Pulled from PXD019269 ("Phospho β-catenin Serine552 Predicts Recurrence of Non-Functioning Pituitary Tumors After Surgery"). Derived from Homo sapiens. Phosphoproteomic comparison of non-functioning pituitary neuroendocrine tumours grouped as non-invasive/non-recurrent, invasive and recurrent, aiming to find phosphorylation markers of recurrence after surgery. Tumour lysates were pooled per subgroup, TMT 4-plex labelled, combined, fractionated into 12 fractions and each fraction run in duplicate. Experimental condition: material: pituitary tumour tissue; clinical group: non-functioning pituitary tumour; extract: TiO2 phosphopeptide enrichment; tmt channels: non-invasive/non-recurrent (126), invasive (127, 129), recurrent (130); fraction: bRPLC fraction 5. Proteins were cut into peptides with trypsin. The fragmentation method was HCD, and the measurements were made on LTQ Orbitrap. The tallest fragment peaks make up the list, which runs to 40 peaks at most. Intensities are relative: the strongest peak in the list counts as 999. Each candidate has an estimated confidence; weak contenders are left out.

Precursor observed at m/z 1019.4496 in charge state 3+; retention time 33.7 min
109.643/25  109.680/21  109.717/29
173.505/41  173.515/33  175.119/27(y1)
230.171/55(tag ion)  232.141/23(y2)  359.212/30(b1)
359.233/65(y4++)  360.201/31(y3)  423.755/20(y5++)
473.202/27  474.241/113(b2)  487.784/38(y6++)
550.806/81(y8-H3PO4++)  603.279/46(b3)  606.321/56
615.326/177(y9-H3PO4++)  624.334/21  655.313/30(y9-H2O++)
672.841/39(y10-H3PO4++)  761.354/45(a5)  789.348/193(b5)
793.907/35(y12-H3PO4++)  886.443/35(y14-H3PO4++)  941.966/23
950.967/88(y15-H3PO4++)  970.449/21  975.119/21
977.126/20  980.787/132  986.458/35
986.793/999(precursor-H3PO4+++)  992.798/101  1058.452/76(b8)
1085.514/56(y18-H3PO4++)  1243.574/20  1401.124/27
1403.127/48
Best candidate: [TMT6plex]-EDEGEPGDEGQLEDEGS[Phospho]QEK[TMT6plex]QGR, probability 99%
Modifications: a TMT 6/10/11-plex tag on the N-terminus, phosphorylation on S17 and a TMT 6/10/11-plex tag on K20
Molecular formula: C114[13C]8H193N32[15N]2O55P
Calculated monoisotopic mass: 3055.3297 Da
Precursor error: -0.9 ppm
Share of listed intensity explained: 77%
Bonds covered: 11 of 22
From protein: Transcription elongation factor A protein-like 3 (TCEAL3, Q969E4)
Position in protein: 49-71
Taxon: Homo sapiens
Order not fixed by the main ion series: G4-E5, P6-D8, E9-S17